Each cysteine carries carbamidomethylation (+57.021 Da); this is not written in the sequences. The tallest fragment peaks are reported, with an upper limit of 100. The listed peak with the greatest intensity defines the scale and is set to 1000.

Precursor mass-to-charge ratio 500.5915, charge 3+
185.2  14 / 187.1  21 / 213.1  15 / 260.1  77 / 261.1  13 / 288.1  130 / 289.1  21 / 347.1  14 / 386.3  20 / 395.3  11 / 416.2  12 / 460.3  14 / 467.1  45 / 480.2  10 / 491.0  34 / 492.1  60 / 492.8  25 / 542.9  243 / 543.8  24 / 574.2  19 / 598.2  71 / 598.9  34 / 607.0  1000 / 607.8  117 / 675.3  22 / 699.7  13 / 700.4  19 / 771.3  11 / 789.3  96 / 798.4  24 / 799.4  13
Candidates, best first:
  TWQGRPENIEAAK - 0.90
PTMs: none; Formula: C65H102N20O21; Theoretical neutral mass: 1498.7528 Da
Fragment annotation: 260.1 is a2 | 288.1 is b2 | 467.1 is y12^3 | 542.9 is y10^2 | 607.0 is y11^2

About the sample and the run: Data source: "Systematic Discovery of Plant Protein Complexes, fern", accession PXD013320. Material from Ceratopteris richardii was analysed. The sample: run type: fraction series; material: frond extract; extract: native extract, size exclusion chromatography. Digestion enzyme: trypsin. Note that the instrument was Orbitrap Fusion. MS2 resolution: low (0.5 m/z tolerance).